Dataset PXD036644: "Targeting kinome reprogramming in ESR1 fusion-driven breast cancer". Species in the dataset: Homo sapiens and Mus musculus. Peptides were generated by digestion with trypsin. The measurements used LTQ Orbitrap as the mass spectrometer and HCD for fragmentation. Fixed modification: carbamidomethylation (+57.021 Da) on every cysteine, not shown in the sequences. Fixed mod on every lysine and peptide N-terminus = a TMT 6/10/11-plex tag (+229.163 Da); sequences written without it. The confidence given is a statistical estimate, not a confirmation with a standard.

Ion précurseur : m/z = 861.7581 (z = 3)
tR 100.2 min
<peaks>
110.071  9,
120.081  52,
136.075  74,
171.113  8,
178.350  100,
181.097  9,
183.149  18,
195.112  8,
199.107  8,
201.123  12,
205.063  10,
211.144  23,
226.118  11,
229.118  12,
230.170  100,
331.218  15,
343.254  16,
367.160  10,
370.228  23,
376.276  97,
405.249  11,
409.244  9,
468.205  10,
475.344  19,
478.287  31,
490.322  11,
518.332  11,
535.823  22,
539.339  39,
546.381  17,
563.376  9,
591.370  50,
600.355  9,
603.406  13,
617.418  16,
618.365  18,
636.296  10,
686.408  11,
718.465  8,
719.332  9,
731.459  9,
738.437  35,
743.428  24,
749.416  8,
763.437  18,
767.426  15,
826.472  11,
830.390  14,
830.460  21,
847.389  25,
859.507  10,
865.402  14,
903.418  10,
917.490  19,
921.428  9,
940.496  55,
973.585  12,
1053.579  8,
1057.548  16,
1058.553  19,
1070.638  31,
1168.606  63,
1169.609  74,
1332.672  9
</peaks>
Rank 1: TFIFSDLDYMGM[+15.9949]SSGFYK - 0.60; else TFIFSDLDYM[+15.9949]GMSSGFYK - 0.40
Protein's organism: Homo sapiens
Matched peaks (top candidate): 376.276 = y(1), 539.339 = y(2), 686.408 = y(3), 743.428 = y(4), 830.460 = y(5), 917.490 = y(6), 331.218 = b(1), 478.287 = b(2), 591.370 = b(3), 738.437 = b(4), 940.496 = b(6), 1053.579 = b(7), 1168.606 = b(8), 1057.548 = y(8)-CH4SO, 563.376 = a(3), 201.123 = int(DL-CO), 205.063 = int(GM[+15.9949]), 229.118 = int(DL), 120.081 = imm(F), 136.075 = imm(Y), 230.170 = whole tag, 1058.553 = y(8)-CH4SO+i, 1169.609 = b(8)+i